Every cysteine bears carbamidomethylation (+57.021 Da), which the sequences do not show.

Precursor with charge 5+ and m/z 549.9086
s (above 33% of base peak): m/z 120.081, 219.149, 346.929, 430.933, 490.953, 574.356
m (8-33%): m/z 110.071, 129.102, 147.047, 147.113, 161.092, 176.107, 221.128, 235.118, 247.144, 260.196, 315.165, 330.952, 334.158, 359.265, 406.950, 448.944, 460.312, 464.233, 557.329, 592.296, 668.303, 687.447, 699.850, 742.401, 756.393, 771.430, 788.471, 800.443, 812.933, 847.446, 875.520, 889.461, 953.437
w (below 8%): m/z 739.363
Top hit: VFTSAAFHELGLHPHLISTINTVLK (highly likely, 90%)
Calculated monoisotopic mass: 2744.5014 Da
Cleavages seen: 7 of 24
Organism: Homo sapiens
Measured neutral mass: 2744.507 Da
Order not shown by the fragments: V1-F2, T3-I17, S18-I20
Fragment assignments: 147.113 (y1); 260.196 (y2); 359.265 (y3); 460.312 (y4); 574.356 (y5); 875.520 (y8); 247.144 (b2); 129.102 (y1-H2O); 557.329 (y5-NH3); 219.149 (a2); 235.118 (internal-HP); 315.165 (internal-NTV); 110.071 (Imm-H); 120.081 (Imm-F)

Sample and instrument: Taxon: Homo sapiens. Enzyme: trypsin. Fragmentation used: HCD.